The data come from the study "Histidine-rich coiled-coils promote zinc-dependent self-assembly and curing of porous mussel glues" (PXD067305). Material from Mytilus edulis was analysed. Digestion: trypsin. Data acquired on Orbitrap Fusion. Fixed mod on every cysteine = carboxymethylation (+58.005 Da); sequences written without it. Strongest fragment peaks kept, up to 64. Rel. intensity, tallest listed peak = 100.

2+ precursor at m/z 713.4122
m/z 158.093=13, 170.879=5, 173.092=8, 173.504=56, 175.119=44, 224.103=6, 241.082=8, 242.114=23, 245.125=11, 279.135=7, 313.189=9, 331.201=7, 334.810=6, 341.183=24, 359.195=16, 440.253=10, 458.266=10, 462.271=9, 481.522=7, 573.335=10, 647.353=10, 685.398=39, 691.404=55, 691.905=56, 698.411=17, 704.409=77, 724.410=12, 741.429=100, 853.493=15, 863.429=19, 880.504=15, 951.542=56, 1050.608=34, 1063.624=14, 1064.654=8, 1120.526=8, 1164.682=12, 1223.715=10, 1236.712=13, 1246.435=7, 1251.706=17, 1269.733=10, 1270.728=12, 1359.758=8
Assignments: 175.12: y1 +R | 573.34: y5 | 741.43: y7 +PA | 173.09: b2 +AT | 359.20: b4 +SV | 458.27: b5 +V | 685.40: b7 +AR | 853.49: b9 +PA | 1063.62: b11 +PL | 1164.68: b12 +T | 1251.71: b13 +S | 158.09: y1-NH3 | 245.13: y2-NH3 | 724.41: y7-NH3 | 880.50: y8-NH3 | 951.54: y9-NH3 | 1050.61: y10-NH3 | 1236.71: y12-NH3 | 242.11: b3-H2O | 341.18: b4-H2O | 440.25: b5-H2O | 1223.72: a13 | 704.41: p-H2O++
Best candidate: ATSVVARPAPLTSR
Match probability: 0.99
Formula: C61H108N20O19
Calculated monoisotopic mass: 1424.8100 Da
Precursor error: -0.1 ppm
Explained intensity: 64%
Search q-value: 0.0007
Residues the ladder does not order: A1-T2, S3-V4, A6-R7, P8-A9, P10-L11